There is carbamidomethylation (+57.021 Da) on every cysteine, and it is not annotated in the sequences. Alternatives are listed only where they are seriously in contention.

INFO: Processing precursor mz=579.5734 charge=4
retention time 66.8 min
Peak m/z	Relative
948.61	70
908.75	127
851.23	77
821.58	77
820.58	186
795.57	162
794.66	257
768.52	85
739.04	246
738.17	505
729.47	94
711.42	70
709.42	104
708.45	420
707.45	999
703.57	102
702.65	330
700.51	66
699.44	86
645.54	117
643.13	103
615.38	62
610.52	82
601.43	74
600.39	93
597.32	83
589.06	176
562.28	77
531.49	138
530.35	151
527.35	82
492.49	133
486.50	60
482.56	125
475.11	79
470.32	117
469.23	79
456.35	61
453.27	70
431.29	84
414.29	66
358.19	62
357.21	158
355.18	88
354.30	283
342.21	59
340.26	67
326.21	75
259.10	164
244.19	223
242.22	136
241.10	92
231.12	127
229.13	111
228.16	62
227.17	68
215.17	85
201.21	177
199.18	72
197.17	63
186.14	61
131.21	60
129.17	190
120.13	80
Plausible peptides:
* EEIQDLLANLDLKIPGHQLR (prob. 99%)
Modified residues: none; Chemical formula: C102H171N29O32; Theoretical neutral mass: 2314.2645 Da; Share of listed intensity explained: 53%; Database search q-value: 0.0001; Source protein: EF-hand domain-containing protein (A0A913YRM7); Location: 37-56; Measured neutral mass: 2314.264 Da; Residues the ladder does not order: I3-Q4, D11-L12, G16-R20
Interpreted peaks:
* 707.45 = y6
* 738.17 = y13^2
* 708.45 = y6+i
* 702.65 = y12^2
* 354.30 = b3-H2O or y6^2
* 794.66 = y14^2
* 820.58 = y7
* 589.06 = y10^2
* 259.10 = b2
* 530.35 = y14^3
* 492.49 = y13^3
* 231.12 = a2
* 908.75 = y16^2
* 645.54 = y11^2
* 241.10 = b2-H2O
* 597.32 = b5-H2O
* 610.52 = y5
* 475.11 = y8^2
* 851.23 = y15^2
* 821.58 = y7+i
* 711.42 = b6-NH3
* 948.61 = y8
* 615.38 = b5

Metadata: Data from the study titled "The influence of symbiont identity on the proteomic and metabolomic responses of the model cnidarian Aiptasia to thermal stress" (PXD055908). The biological material was derived from Exaiptasia diaphana. Sample details: material: host tissue fraction (symbionts removed). The enzyme used for digestion was trypsin. Spectra from Orbitrap Fusion Lumos, fragmentation method HCD. Expect fragment mass errors of up to 0.5 m/z.